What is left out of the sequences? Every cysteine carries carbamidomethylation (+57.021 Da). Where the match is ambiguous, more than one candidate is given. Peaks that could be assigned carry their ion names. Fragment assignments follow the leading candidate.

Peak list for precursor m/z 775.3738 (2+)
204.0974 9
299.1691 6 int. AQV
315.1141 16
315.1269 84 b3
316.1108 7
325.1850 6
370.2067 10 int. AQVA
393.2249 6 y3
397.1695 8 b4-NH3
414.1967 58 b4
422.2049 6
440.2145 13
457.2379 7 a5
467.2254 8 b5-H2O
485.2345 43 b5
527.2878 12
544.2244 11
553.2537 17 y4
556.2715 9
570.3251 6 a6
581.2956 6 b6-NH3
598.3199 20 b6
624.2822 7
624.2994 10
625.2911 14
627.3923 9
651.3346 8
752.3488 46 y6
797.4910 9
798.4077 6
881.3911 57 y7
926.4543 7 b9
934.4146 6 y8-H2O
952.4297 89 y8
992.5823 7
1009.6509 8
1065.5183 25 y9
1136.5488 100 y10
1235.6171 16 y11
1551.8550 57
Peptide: DAQVALAEQACFAR (prob. 0.99)
Chemical formula: C65H104N20O22S; Monoisotopic mass: 1548.7355 Da; Intensity explained: 74%; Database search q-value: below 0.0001

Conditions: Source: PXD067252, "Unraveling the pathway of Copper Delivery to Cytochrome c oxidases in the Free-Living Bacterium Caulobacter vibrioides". Organism: Caulobacter vibrioides NA1000. Sample conditions: strain: NA1000; material: whole cells. The protease used was trypsin. The experiment used timsTOF Pro as its mass spectrometer.